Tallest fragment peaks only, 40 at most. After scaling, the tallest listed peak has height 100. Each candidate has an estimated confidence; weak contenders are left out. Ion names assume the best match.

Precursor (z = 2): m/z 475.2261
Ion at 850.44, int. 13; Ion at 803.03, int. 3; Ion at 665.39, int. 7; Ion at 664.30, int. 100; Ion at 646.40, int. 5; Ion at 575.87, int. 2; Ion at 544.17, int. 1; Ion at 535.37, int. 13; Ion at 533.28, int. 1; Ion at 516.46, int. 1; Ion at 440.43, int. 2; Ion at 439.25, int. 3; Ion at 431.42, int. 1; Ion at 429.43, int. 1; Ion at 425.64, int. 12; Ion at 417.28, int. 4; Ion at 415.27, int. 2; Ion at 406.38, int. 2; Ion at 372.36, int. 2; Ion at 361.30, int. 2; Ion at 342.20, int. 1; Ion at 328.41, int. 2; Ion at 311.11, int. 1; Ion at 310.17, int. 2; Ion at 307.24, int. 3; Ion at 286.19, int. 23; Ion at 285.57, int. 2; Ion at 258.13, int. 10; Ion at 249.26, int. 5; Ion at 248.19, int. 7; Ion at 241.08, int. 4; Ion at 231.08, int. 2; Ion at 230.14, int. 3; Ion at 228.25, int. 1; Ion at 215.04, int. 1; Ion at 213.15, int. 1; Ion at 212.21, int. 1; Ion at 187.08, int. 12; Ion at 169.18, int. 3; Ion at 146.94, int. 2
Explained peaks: {"y2 +C(cam)K": 307.24, "y3 +V": 406.38, "y4 +E": 535.37, "y5 +E": 664.30, "y6 +W": 850.44, "y6²⁺": 425.64, "b2 +VW": 286.19, "y5-H2O": 646.40, "a2": 258.13, "y5 M+1": 665.39}
Sequence: VWEEVC(cam)K
Reliability: 0.99
Elemental formula: C42H64N10O13S | Calculated monoisotopic mass: 948.4375 Da | Mass error: +0.2 ppm | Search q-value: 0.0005 | Source protein: Type II restriction enzyme BsuMI component YdjA (ydjA, O34303) | Residues: 273-279 | Protein's organism: Bacillus subtilis

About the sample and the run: Taxonomy: Bacillus subtilis subsp. subtilis str. 168. Experimental condition: strain: 168; material: cells; medium: LB; extract: anti-FLAG affinity pull-down, in-gel tryptic digest. The sample was digested using trypsin. The instrument in this experiment was Q Exactive Plus. Fragment tolerance: 0.5 m/z.